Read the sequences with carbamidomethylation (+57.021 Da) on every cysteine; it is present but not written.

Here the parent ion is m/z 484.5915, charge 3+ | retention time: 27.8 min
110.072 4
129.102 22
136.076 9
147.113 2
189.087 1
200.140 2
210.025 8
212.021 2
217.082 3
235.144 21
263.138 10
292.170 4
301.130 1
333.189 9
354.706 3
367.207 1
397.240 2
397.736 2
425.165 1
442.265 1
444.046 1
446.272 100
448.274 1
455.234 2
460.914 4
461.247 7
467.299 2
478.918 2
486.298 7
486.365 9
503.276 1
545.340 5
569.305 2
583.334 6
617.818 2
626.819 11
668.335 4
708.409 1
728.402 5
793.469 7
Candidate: AKDDQTPLHISAR - 0.99
Modifications: none
Elemental formula: C61H102N20O21
Intensity explained: 56%
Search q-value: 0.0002
Organism: Rattus norvegicus
Residues the ladder does not order: D4-T6, P7-L8, S11-R13
Ion assignments: y3 (333.189) | y4 (446.272) | y5 (583.334) | y5++ (292.170) | y7 (793.469) | y7++ (397.240) | y10++ (569.305) | y11++ (626.819) | y12+++ (460.914) | b2 (200.140) | y9-NH3++ (503.276) | y11-H2O++ (617.818) | prec-NH3+++ (478.918) | imm. H (110.072) | y12+++ isotope (461.247)

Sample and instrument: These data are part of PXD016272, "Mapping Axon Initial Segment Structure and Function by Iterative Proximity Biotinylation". This sample is of Rattus norvegicus origin. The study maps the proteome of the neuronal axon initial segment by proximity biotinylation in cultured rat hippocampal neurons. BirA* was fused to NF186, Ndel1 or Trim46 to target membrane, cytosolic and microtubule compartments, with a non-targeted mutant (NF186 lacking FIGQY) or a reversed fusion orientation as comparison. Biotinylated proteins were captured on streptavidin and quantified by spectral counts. Biotin-treated DIV14 neurons expressing BirA* fusions; streptavidin bead capture, on-bead reduction, alkylation and trypsin digestion, C18 ZipTip cleanup; nanoLC on 15-cm EasySpray C18, 90-min gradient, Q Exactive Plus data-dependent top-10 HCD, spectral counting. Sample conditions: strain: Sprague-Dawley; material: primary hippocampal neurons; extract: streptavidin pull-down of biotinylated proteins. The proteins underwent trypsin digestion. Dissociation method: HCD.